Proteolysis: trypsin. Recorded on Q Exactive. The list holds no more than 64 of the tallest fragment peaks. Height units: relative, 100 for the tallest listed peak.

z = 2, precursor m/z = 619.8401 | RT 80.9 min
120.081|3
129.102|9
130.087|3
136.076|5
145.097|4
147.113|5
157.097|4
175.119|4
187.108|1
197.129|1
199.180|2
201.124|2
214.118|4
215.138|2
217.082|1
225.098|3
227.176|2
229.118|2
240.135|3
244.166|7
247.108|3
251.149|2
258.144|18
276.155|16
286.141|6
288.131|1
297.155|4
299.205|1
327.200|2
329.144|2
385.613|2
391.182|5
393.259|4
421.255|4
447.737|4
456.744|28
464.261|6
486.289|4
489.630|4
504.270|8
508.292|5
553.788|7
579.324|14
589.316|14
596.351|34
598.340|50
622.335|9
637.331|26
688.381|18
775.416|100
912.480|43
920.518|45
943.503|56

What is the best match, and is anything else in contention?
1) [+43.0058]-LGIHSALLDEK, strong, 90%

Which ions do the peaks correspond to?
y_7 = 775.416; y_8 = 912.480; y_8++ = 456.744; y_2-H2O = 258.144; y_6 = 688.381; y_2 = 276.155; b_6 = 622.335; a_1 = 129.102; y_4 = 504.270; b_4 = 464.261; y_1 = 147.113; y_3 = 391.182; b_1 = 157.097; b_2 = 214.118; y_8-H2O++ = 447.737; y_1-NH3 = 130.087; int HS = 225.098; int LL-CO = 199.180; b_3 = 327.200; int LL = 227.176; int LD-CO = 201.124; int LD = 229.118; int IH = 251.149; a_3 = 299.205

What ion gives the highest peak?
The peak at m/z 775.416 is assigned to y_7, which represents the last 7 residues (SALLDEK), charge 1+.

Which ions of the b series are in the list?
b1, b2, b3, b4 and b6.